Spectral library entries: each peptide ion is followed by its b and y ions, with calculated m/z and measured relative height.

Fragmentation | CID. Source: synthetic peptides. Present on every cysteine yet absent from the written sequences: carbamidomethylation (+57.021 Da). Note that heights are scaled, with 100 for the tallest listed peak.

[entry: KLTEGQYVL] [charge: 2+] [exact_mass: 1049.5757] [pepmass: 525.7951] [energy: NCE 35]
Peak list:
231.170   17 y2, 236.642   1 b4++,
242.186   4 b2, 343.234   6 b3,
394.234   88 y3, 410.714   30 b7++,
460.248   100 b8++, 472.277   23 b4,
579.314   6 y5, 657.357   18 b6,
708.356   5 y6, 809.404   5 y7,
820.420   58 b7, 919.488   58 b8

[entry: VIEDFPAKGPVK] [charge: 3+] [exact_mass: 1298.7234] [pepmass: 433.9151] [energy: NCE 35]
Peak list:
213.160   8 b2, 422.258   8 y8++,
479.771   3 y9++, 544.293   100 y10++,
600.835   8 y11++

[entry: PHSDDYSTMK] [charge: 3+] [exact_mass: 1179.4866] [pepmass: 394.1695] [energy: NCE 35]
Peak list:
147.113   4 y1, 190.104   2 y3++,
219.093   4 b4++, 233.620   12 y4++,
235.119   4 b2, 276.606   33 b5++,
278.153   6 y2, 315.152   19 y5++,
358.138   57 b6++, 372.665   9 y6++,
379.201   42 y3, 401.654   7 b7++,
430.179   6 y7++, 437.178   6 b4,
452.178   2 b8++, 466.233   100 y4,
473.695   2 y8++, 517.698   2 b9++,
552.205   56 b5, 629.296   11 y5,
715.268   12 b6, 744.323   2 y6

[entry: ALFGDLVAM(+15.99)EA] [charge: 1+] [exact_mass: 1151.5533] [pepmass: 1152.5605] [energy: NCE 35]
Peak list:
366.133   2 y3, 437.170   3 y4,
504.245   4 b5, 536.238   5 y5,
617.329   8 b6, 649.323   6 y6,
716.398   50 b7, 764.349   2 y7,
787.435   33 b8, 821.371   9 y8,
934.470   47 b9, 968.439   24 y9,
1063.513   100 b10, 1081.523   1 y10